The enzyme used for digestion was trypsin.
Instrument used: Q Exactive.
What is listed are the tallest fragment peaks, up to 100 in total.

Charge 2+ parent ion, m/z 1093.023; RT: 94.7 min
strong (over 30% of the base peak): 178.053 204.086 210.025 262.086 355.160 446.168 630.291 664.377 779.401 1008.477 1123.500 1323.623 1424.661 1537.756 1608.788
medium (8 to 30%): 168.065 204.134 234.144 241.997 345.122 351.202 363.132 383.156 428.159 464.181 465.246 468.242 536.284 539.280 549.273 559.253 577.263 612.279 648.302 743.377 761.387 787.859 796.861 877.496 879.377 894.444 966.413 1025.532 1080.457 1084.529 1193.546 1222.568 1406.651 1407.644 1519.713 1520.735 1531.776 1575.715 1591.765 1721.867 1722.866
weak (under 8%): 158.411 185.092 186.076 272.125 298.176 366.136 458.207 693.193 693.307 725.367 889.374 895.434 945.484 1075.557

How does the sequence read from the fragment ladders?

Precursor m/z 1093.023 at 2+ works out to 2184.031 Da neutral mass.

y series read C-terminus first; origin at water plus a proton (19.018):
y2 204.134: +185.116 = a gap, perhaps G + K
y3 351.202: +147.068 = F
y4 465.246: +114.044 = N
y5 536.284: +71.038 = A
y6 664.377: +128.093 = K
y7 779.401: +115.024 = D
y8 894.444: +115.043 = possibly D
y9 1008.477: +114.033 = N
y10 1123.500: +115.023 = D
y11 1222.568: +99.068 = V
y12 1323.623: +101.055 = T
y13 1424.661: +101.038 = T
y14 1537.756: +113.095 = L/I
y15 1608.788: +71.032 = A
y16 1721.867: +113.079 = L/I
The last y ion falls 463.17 short of MH+, which corresponds to unidentified residues

b series, N-terminal end first, starting from the mass of a proton (1.007):
b2 262.086: +261.079 = a gap, perhaps C(+57.02) + T, or M(+15.99) + N
b3 363.132: +101.046 = T
b4 464.181: +101.049 = T
b5 577.263: +113.082 = L/I
b6 648.302: +71.039 = A
b7 761.387: +113.085 = L/I
b(n) 1406.651: +645.264 = unidentified residues

So far the sequence reads [261.079]TTLALTTVDN[115.043]DKANF[185.116], with masses in place of the unread parts. Read L as L or I.

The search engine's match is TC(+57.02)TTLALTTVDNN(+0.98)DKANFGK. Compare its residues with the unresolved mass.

261.079: TC(+57.02), 261.078 by calculation
115.043: N(+0.98), 115.027 by calculation
185.116: GK, 185.116 by calculation
Total: 2184.037 Da calculated, 2184.031 Da from the precursor.

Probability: 0.98
Fragment annotation:
  204.134 y2
  262.086 b2
  345.122 b3-H2O
  351.202 y3
  363.132 b3
  446.168 b4-H2O
  464.181 b4
  465.246 y4
  536.284 y5
  549.273 a5
  559.253 b5-H2O
  577.263 b5
  630.291 b6-H2O
  648.302 b6
  664.377 y6
  743.377 b7-H2O
  761.387 b7
  779.401 y7
  894.444 y8
  1008.477 y9
  1123.500 y10
  1222.568 y11
  1323.623 y12
  1406.651 b13
  1407.644 y13-NH3
  1424.661 y13
  1520.735 y14-NH3
  1537.756 y14
  1591.765 y15-NH3
  1608.788 y15
  1721.867 y16